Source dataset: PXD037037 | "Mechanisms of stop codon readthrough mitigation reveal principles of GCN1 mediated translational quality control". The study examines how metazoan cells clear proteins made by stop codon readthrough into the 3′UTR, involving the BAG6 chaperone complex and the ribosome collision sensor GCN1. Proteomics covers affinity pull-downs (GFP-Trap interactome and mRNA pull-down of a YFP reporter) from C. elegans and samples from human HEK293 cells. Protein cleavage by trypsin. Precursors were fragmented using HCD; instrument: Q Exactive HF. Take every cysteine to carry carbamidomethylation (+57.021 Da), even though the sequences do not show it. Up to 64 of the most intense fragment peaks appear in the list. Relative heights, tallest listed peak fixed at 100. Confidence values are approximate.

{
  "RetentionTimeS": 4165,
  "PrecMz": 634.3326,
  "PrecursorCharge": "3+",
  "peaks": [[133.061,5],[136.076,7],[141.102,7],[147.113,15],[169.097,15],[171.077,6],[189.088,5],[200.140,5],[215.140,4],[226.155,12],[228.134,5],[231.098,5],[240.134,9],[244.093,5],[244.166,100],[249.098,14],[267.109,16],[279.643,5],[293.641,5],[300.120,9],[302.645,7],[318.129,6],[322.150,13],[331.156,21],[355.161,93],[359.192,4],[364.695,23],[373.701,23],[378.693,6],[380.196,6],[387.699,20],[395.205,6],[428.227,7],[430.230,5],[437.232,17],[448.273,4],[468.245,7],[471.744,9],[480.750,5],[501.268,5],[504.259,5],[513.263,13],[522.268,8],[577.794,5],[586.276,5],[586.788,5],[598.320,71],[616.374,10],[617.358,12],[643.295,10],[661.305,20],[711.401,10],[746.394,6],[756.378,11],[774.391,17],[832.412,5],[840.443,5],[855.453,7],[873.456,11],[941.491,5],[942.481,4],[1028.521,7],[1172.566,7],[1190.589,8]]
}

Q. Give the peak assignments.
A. y1 +K at 147.11, y2 +P at 244.17, y3 +D at 359.19, y4 +A at 430.23, y5 +A at 501.27, y6 +P at 598.32, y7 +I at 711.40, y8 +E at 840.44, y9 +T at 941.49, y10 +S at 1028.52, b2 +EH at 267.11, b3 +I at 380.20, b5++ +SH at 302.65, b6 +G at 661.31, b6++ at 331.16, b7 +I at 774.39, b7++ at 387.70, b8 +V at 873.46, b8++ at 437.23, b9++ +S at 480.75, b11 +TE at 1190.59, y2-H2O at 226.16, b2-H2O at 249.10, b5-H2O at 586.28, b5-H2O++ at 293.64, b6-H2O at 643.30, b6-H2O++ at 322.15, b7-H2O at 756.38, b7-H2O++ at 378.69, b8-H2O at 855.45, b8-H2O++ at 428.23, b9-H2O at 942.48, b9-H2O++ at 471.74, b10-H2O++ at 522.27, b11-H2O at 1172.57, b11-H2O++ at 586.79, a7 at 746.39, internal PA-CO at 141.10, internal PA at 169.10, internal ST-H2O at 171.08, internal ST at 189.09, internal TE at 231.10, internal PAA at 240.13, internal STE-H2O at 300.12, internal STE at 318.13, internal PAAD at 355.16, internal ISHG at 395.21

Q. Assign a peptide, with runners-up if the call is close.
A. EHISHGIVSTEIPAADPK, probability 0.99